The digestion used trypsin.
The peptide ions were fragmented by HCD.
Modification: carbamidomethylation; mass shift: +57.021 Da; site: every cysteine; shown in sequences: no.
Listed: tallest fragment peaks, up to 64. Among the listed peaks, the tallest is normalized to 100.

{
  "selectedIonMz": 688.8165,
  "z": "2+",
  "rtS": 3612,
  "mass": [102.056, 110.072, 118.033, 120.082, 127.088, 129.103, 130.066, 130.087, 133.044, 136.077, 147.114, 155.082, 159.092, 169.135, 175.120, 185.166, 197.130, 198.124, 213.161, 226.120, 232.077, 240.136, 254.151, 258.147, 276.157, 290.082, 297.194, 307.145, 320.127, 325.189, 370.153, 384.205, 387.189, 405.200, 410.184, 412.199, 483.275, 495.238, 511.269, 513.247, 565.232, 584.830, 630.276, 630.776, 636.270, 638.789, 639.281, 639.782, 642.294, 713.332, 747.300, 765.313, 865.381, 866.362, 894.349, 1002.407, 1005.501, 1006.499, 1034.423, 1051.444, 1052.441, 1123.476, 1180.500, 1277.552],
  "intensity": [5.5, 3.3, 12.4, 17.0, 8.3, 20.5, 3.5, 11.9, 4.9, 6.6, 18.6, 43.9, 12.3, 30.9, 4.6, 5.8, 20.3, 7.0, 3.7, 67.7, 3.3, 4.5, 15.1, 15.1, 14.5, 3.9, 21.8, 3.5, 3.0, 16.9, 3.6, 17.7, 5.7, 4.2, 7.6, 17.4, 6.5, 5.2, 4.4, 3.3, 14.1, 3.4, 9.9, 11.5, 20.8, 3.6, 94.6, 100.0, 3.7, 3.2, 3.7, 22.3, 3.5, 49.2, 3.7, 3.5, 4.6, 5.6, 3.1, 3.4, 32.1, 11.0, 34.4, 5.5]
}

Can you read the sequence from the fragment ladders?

The precursor ion at m/z 688.8165 carries charge 2+, so its neutral mass is 1375.618 Da.

y fragments, read from the C-terminus, starting with one water and one proton (19.018):
y1 147.114: +128.096 = K
y2 276.157: +129.043 = a gap consistent with E
y3 405.200: +129.043 = E
y4 565.232: +160.032 = C(+57.02)
y5 636.270: +71.038 = A
y6 765.313: +129.043 = E
y7 866.362: +101.049 = T
y8 1052.441: +186.079 = W
y9 1123.476: +71.035 = A
y10 1180.500: +57.024 = G
y11 1277.552: +97.052 = P
Mass difference, last y ion to MH+: 99.07 = V

b series, N-terminal end first, starting from the mass of a proton (1.007):
b2 197.130: +196.123 = tentatively P + V, order unknown
b3 254.151: +57.021 = G
b4 325.189: +71.038 = A
b5 511.269: +186.080 = W

These steps get as far as VPGAWTEACE[129.043]K, leaving the gaps open.

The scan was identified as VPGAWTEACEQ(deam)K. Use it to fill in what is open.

129.043 = Q(deam) (calculated 129.043)
Calculated mass 1375.608 Da; observed 1375.618 Da.

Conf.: 99%
What each peak is: 147.114 [y1]; 276.157 [y2]; 405.200 [y3]; 565.232 [y4]; 636.270 [y5]; 765.313 [y6]; 866.362 [y7]; 1052.441 [y8]; 1123.476 [y9]; 1180.500 [y10]; 1277.552 [y11]; 639.281 [y11^2]; 197.130 [b2]; 254.151 [b3]; 325.189 [b4]; 511.269 [b5]; 129.103 [y1-H2O]; 130.087 [y1-NH3]; 258.147 [y2-H2O]; 387.189 [y3-H2O]; 747.300 [y6-H2O]; 1034.423 [y8-H2O]; 630.276 [y11-H2O^2]; 169.135 [a2]; 297.194 [a4]; 483.275 [a5]; 127.088 [PG-CO internal]; 155.082 [PG internal]; 226.120 [PGA internal]; 232.077 [AC internal]; 290.082 [CE internal]; 412.199 [PGAW internal]; 513.247 [PGAWT internal]; 642.294 [PGAWTE internal]; 102.056 [immonium E]; 133.044 [immonium C(cam)]; 159.092 [immonium W]; 630.776 [y11-H2O^2 13C]; 639.782 [y11^2 13C]